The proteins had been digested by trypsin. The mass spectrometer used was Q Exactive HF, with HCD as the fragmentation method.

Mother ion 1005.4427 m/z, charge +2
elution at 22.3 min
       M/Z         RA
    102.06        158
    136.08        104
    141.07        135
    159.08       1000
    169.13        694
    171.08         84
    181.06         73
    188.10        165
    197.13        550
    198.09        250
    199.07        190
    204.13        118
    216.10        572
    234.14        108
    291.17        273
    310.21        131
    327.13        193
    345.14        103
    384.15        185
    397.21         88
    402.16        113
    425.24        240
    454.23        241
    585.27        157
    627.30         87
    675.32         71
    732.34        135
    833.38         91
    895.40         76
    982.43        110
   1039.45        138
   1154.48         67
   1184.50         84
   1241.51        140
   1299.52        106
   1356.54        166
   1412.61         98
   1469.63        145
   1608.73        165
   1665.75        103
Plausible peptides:
1. NTEPVLDSDGSYFMYSK[Carbamidomethyl], probability 65%
2. NTEPVLDSDGSYFM[Carbamidomethyl]YSK, probability 10%
What each peak is for the leading candidate:
y_1: 204.13
y_2: 291.17
y_3: 454.23
y_4: 585.27
y_5: 732.34
y_6: 895.40
y_7: 982.43
y_8: 1039.45
y_9: 1154.48
y_10: 1241.51
y_11: 1356.54
y_12: 1469.63
y_14: 1665.75
y_14(2+): 833.38
b_2: 216.10
b_3: 345.14
b_2-18: 198.09
b_2-17: 199.07
b_3-18: 327.13
a_2: 188.10
PV-28 internal: 169.13
PV internal: 197.13
PVL internal: 310.21
PVLD internal: 425.24
PVLDSD internal: 627.30
E immonium: 102.06
Y immonium: 136.08